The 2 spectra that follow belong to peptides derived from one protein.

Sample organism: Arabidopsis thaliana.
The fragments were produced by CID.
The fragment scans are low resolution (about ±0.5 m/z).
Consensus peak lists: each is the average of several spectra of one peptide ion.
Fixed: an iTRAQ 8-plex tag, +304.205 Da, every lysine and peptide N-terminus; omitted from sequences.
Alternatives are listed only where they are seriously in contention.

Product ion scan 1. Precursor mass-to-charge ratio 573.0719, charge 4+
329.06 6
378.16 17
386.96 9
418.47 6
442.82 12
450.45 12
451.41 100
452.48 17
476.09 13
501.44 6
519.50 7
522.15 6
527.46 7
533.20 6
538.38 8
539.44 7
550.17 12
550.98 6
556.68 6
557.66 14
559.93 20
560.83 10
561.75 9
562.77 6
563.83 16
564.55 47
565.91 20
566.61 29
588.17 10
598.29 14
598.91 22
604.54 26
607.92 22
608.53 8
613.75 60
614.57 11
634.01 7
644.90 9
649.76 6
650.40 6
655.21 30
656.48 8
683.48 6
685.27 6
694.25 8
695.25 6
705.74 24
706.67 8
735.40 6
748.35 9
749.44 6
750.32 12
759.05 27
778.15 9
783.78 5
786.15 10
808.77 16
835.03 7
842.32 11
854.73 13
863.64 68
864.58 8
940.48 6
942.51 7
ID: GNPTVEVDIHTSNGIK
How sure: 99%
Other candidates: n/a
Fragment matches: 451.41 is y1, 452.48 is y1 isotope, 564.55 is y2, 604.54 is y3-NH3, 644.90 is y9++, 656.48 is b4-H2O, 735.40 is y4, 759.05 is y11++, 778.15 is b12++, 808.77 is y12++, 835.03 is b13++, 854.73 is b14-H2O++, 863.64 is b14++

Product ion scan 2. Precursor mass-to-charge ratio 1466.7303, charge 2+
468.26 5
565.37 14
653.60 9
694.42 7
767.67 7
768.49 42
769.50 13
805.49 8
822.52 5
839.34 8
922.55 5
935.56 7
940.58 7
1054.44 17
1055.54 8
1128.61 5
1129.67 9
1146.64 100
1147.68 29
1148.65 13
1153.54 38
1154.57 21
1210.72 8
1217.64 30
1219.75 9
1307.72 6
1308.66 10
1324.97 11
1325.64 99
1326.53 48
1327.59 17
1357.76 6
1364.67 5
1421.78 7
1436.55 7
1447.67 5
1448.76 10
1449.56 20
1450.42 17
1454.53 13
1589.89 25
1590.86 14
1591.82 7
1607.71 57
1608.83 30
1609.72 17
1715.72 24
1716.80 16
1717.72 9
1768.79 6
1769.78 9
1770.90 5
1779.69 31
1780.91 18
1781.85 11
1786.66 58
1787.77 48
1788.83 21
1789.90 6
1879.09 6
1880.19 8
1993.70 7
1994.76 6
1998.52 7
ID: YGQDATNVGDEGGFAPNIQENK
How sure: 99%
Other candidates: n/a
Fragment matches: 468.26 is b1, 565.37 is y2, 694.42 is y3, 768.49 is b4, 769.50 is b4 isotope, 805.49 is y4-NH3, 822.52 is y4, 839.34 is b5, 922.55 is b6-H2O, 935.56 is y5, 1054.44 is b7, 1055.54 is b7 isotope, 1128.61 is y7-H2O, 1129.67 is y7-NH3, 1146.64 is y7, 1147.68 is y7 isotope, 1153.54 is b8, 1154.57 is b8 isotope, 1210.72 is b9, 1217.64 is y8, 1307.72 is b10-H2O, 1308.66 is b10-NH3, 1325.64 is b10, 1326.53 is b10 isotope, 1364.67 is y9, 1421.78 is y10, 1436.55 is b11-H2O, 1454.53 is b11, 1589.89 is y12-H2O, 1590.86 is y12-H2O isotope, 1607.71 is y12, 1608.83 is y12 isotope, 1715.72 is b14, 1716.80 is b14 isotope, 1768.79 is b15-H2O, 1769.78 is b15-NH3, 1770.90 is b15-NH3 isotope, 1779.69 is y14, 1786.66 is b15, 1787.77 is b15 isotope, 1879.09 is y15, 1880.19 is y15 isotope

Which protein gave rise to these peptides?
Bifunctional enolase 2/transcriptional activator (ENO2, P25696).

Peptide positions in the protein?
GNPTVEVDIHTSNGIK (17-32), YGQDATNVGDEGGFAPNIQENK (205-226).

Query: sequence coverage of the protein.
That is 38 of 444 residues, so 9%.